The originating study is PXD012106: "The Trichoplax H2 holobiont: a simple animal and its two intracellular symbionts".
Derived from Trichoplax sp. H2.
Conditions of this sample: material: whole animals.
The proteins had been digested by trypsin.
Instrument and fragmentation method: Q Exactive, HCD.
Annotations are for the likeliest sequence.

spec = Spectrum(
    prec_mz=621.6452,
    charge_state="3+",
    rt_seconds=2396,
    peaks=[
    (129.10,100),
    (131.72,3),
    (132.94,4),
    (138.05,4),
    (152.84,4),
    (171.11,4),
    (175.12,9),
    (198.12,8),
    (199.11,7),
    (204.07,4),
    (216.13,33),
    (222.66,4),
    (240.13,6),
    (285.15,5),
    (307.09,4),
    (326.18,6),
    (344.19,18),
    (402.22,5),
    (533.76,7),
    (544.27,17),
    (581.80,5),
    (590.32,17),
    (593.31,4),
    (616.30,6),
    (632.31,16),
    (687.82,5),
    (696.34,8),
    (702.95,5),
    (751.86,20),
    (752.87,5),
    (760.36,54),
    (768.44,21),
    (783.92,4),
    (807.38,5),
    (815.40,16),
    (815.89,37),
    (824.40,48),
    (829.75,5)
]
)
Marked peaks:
175.12: y1
222.66: y3²⁺
402.22: y6²⁺
581.80: y9²⁺
632.31: y10²⁺
696.34: y11²⁺
760.36: y12²⁺
824.40: y13²⁺
216.13: b2
344.19: b3
687.82: y11-NH3²⁺
751.86: y12-NH3²⁺
815.40: y13-H2O²⁺
815.89: y13-NH3²⁺
198.12: b2-H2O
199.11: b2-NH3
326.18: b3-H2O
Candidate sequences:
1. SKQQQTTEETEEIRR (99%)
Chemical formula: C74H127N25O31
Theoretical neutral mass: 1861.9130 Da